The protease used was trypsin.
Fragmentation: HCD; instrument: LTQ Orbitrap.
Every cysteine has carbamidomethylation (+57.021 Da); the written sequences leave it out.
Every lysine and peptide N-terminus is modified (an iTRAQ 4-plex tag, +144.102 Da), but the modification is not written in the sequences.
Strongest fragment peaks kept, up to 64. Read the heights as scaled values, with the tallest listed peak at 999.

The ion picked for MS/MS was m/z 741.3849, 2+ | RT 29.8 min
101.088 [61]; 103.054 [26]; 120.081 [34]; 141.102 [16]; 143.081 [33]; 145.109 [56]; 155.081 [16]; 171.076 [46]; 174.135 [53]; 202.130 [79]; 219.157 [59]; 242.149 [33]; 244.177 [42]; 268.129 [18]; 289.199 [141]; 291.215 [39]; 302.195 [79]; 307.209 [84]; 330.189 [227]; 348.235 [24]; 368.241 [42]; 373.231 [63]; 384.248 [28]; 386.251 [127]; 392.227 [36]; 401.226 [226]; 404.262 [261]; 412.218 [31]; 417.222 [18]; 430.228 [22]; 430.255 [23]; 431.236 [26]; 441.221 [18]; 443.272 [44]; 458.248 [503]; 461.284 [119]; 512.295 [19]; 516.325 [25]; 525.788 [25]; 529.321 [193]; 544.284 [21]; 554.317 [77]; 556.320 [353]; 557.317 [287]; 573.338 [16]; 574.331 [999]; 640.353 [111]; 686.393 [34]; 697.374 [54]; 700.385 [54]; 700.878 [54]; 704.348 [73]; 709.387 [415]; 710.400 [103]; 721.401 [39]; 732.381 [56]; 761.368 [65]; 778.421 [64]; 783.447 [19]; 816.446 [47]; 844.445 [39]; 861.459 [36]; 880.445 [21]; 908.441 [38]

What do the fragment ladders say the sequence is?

Precursor: m/z 741.3849; charge: 2+; neutral mass: 1480.755 Da.

With water plus a proton (19.018) as the starting point, the y ladder from the C-terminus reads:
y1 291.215: +272.197 = K(+144.10)
y2 404.262: +113.047 = P(+15.99)
y3 461.284: +57.022 = G
y4 574.331: +113.047 = P(+15.99)
y5 721.401: +147.070 = F
y6 778.421: +57.020 = G
Between the last y ion and the whole peptide (MH+): 703.34 = a stretch of undetermined residues

The b ions, taken from the N-terminus, build up from a proton (1.007):
b1 202.130: +201.123 = G with the terminal +144.10
b2 330.189: +128.059 = Q
b3 401.226: +71.037 = A
b4 458.248: +57.022 = G
b5 557.317: +99.069 = V
b6 704.348: +147.031 = M(+15.99)
b7 761.368: +57.020 = G
b8 908.441: +147.073 = F

The spectrum is assigned to GQAGVM(+15.99)GFP(+15.99)GP(+15.99)K, calculated mass 1480.759 Da.

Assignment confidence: very likely, 90%
Marked peaks: 120.081 = imm(F); 143.081 = int. P(+15.99)G-CO; 145.109 = intact tag; 171.076 = int. P(+15.99)G; 174.135 = a1; 202.130 = b1; 291.215 = y1; 302.195 = a2; 330.189 = b2; 373.231 = a3; 386.251 = y2-H2O; 401.226 = b3; 404.262 = y2; 430.255 = a4; 441.221 = b4-NH3; 443.272 = y3-H2O; 458.248 = b4; 461.284 = y3; 529.321 = a5; 556.320 = y4-H2O; 557.317 = b5; 574.331 = y4; 640.353 = b6-CH4SO; 697.374 = b7-CH4SO; 704.348 = b6; 709.387 = precursor-CH4SO²⁺; 721.401 = y5; 732.381 = precursor-H2O²⁺; 761.368 = b7; 778.421 = y6; 844.445 = b8-CH4SO; 861.459 = y7-CH4SO; 880.445 = a8; 908.441 = b8